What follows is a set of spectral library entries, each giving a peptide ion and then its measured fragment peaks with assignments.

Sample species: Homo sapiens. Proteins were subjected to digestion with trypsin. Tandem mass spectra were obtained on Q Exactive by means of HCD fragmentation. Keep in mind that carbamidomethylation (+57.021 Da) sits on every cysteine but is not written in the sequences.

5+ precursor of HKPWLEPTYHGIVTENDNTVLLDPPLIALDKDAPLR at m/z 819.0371
175.1187(35) [y1]
199.1802(42)
248.1500(99) [b2-H2O]
266.1604(219) [b2]
284.1383(72) [int PW]
308.1977(35) [int PPL]
385.2545(33) [y3]
421.2798(47) [int PPLI]
456.2922(212) [y4]
526.2651(50) [int PWLE]
571.3199(33) [y5]
661.3979(95) [y12++]
699.4180(65) [y6]
709.9207(999) [y13++]
720.4283(38)
730.3694(40) [b12++]
739.0237(72)
745.0317(34) [b19+++]
758.1143(34)
767.4338(148) [y14++]
779.9117(55) [b13++]
791.4159(33) [b6]
814.4402(46) [y7]
823.9707(68) [y15++]
824.4861(54)
880.5198(101) [y16++]
927.5320(47) [y8]
963.5533(54)
975.9555(36)
998.5624(136) [y9]
1009.4894(48) [b17++]
1043.4347(35)
1067.0154(36)
1108.0282(75) [b19-H2O++]
1111.6404(59) [y10]
1117.0315(41) [b19++]
1293.6604(35)
1321.7771(71) [y12]
1418.8462(59) [y13]
1419.8312(55)
Est. probability: 0.99